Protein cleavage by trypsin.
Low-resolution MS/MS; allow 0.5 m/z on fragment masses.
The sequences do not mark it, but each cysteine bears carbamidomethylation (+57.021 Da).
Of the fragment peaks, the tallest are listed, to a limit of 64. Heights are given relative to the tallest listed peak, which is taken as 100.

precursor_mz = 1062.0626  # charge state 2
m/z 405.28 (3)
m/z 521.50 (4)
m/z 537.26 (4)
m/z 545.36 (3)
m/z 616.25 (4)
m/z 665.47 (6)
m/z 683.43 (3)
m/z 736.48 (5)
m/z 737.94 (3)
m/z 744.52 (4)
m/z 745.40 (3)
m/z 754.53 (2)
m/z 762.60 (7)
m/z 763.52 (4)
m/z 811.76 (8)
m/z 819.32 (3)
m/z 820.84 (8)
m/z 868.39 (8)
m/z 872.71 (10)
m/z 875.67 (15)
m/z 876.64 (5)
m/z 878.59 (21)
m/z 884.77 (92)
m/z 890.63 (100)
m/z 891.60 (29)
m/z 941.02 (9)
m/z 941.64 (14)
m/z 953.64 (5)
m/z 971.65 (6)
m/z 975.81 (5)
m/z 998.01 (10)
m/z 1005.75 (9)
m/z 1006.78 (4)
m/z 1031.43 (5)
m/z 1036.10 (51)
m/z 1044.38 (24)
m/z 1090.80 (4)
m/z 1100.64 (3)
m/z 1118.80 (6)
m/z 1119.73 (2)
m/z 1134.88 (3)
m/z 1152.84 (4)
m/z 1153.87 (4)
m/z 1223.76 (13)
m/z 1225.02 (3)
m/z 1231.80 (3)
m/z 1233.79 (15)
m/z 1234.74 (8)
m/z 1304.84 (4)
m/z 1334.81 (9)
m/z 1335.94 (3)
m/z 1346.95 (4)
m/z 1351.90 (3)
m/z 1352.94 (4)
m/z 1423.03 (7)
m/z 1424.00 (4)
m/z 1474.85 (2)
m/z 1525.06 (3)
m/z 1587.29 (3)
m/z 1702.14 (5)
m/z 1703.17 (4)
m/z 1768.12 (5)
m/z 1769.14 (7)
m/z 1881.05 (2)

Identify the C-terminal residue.
Lysine, i.e. K.

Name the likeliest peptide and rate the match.
EILPFTAQAFDPKKDQFK
Estimated confidence: almost certain, 99%

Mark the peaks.
537.26 → y(4)
665.47 → y(5)
890.63 → y(7)
1005.75 → y(8)
1152.84 → y(9)
1223.76 → y(10)
1351.90 → y(11)
762.60 → y(13)²⁺
1768.12 → y(15)
884.77 → y(15)²⁺
1881.05 → y(16)
941.02 → y(16)²⁺
998.01 → y(17)²⁺
971.65 → b(9)
1118.80 → b(10)
1233.79 → b(11)
1702.14 → b(15)
405.28 → y(3)-NH3
1134.88 → y(9)-H2O
1334.81 → y(11)-NH3
875.67 → y(15)-H2O²⁺
683.43 → b(6)-H2O
754.53 → b(7)-H2O
953.64 → b(9)-H2O
1100.64 → b(10)-H2O
744.52 → a(7)
1090.80 → a(10)
872.71 → a(8) or y(7)-H2O
891.60 → y(7) M+1
1006.78 → y(8) M+1
1119.73 → b(10) M+1
1153.87 → y(9) M+1
1234.74 → b(11) M+1
1335.94 → y(11)-NH3 M+1
1703.17 → b(15) M+1
1769.14 → y(15) M+1

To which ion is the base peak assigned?
m/z 890.63 is due to y(7), that is, the last 7 residues (PKKDQFK), charge 1+.

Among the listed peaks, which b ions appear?
b9, b10, b11 and b15.

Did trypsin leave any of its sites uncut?
Yes: after K13 and K14 (2 in all).